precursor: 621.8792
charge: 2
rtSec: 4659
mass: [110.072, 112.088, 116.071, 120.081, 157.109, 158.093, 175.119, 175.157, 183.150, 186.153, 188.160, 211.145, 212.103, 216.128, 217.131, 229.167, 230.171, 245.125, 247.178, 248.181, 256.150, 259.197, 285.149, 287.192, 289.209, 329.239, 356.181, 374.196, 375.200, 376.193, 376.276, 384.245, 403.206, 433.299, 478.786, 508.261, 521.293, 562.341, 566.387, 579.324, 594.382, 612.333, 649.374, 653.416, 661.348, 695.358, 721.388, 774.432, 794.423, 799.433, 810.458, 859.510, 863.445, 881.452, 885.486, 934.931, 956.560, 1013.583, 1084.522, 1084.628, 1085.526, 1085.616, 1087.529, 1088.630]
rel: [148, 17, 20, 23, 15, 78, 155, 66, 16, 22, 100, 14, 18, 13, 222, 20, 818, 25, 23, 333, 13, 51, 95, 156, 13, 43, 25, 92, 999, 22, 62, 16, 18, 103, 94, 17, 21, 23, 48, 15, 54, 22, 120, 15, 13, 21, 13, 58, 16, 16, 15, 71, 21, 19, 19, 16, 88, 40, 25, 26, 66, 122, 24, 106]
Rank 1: [+229.1629]-GPPISEGK[+229.1629] (0.99)
PTMs: a TMT 6/10/11-plex tag on the N-terminus and a TMT 6/10/11-plex tag on K8
Molecular formula: C50[13C]8H97N11[15N]2O16
Error: +4.3 ppm
Backbone bonds with an ion: 6 of 7
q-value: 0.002
Peptide ends: one end was not made by the enzyme
Residues whose order the peaks leave open: P3-I4
Annotated peaks: cleaved tag 230.171, a1 259.197, b1 287.192, y1 376.276, b2 384.245, y2 433.299, y7++ 478.786, y3 562.341, a4 566.387, b4 594.382, y4 649.374, b6 810.458, y6 859.510, y7 956.560

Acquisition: Protease used: trypsin. These spectra were measured on Q Exactive HF.